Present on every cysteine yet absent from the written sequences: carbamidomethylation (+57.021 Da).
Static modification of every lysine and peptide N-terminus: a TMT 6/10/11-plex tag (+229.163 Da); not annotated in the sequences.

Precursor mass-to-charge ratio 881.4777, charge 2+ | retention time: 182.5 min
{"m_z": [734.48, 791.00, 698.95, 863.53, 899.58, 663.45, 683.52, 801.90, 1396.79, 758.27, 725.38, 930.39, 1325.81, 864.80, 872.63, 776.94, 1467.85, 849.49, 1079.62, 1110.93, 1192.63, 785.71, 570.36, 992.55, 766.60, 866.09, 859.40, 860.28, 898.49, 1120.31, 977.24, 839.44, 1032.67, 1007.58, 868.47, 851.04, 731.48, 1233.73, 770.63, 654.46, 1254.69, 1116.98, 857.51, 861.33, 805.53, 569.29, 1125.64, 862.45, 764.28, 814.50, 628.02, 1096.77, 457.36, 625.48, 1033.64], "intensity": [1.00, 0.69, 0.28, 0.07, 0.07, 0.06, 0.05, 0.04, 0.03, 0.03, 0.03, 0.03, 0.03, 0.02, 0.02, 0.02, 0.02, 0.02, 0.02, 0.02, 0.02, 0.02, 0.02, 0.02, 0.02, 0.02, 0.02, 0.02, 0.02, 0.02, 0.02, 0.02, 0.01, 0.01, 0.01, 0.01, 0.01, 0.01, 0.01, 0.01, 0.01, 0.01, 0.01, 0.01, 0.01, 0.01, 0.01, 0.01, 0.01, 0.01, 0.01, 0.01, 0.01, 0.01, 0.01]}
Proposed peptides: {"QVLLSEPEEAAALY": "90%"}
Modified residues: only the fixed ones
Chemical formula: C77[13C]4H129N16[15N]O26
Theoretical neutral mass: 1760.9399 Da
Cleavages seen: 5 of 13
From protein: Acylamino-acid-releasing enzyme (APEH, P13798)
Species: Homo sapiens
Neutral mass: 1760.941 Da
Termini: one end was not made by the enzyme
Order not shown by the fragments: Q1-L4, S5-E6, P7-A10, L13-Y14
Ions assigned: 683.52: b4 | 698.95: b11^2 | 863.53: y8 | 872.63: precursor-18^2 | 899.58: b6 | 1325.81: b10 | 1396.79: b11 | 1467.85: b12

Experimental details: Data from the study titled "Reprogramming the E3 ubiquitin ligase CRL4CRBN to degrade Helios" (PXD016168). Taxonomy: Homo sapiens. Sample details: run type: fraction series; strain: Jurkat; material: cells; health: T-cell acute lymphoblastic leukemia cell line; time: 4 hours; tmt channels: vehicle (DMSO) x3, ALV1 1 µM, ALV2 1 µM; fraction: 15. The proteins underwent trypsin digestion. Spectra were acquired by CID fragmentation; the instrument was Orbitrap Fusion Lumos. The fragment scans are low resolution (about ±0.5 m/z).